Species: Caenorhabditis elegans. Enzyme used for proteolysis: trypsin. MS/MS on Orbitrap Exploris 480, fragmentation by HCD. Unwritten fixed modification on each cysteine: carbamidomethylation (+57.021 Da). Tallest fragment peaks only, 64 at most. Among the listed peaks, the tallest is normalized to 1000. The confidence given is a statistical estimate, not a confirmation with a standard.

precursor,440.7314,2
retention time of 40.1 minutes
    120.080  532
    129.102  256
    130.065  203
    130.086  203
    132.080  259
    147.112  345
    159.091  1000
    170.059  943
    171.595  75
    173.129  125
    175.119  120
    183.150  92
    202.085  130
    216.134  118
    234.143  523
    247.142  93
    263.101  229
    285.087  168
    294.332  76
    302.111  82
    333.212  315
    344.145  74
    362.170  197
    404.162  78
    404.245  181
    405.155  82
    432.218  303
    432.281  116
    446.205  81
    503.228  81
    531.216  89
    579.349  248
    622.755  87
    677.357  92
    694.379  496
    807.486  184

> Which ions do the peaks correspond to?
147.11 is y1 +K, 234.14 is y2 +S, 333.21 is y3 +V, 432.28 is y4 +V, 579.35 is y5 +F, 694.38 is y6 +D, 302.11 is b2 +WD, 129.10 is y1-H2O, 130.09 is y1-NH3, 216.13 is y2-H2O, 677.36 is y6-NH3, 432.22 is precursor-NH3(2+), 247.14 is internal FV, 263.10 is internal DF, 362.17 is internal DFV, 120.08 is Imm-F, 159.09 is Imm-W

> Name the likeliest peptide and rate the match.
WDFVVSK, probability 99%

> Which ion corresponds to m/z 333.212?
m/z 333.212 corresponds to y3, i.e. the last 3 residues (VSK), charge 1+.

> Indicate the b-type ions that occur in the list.
b2.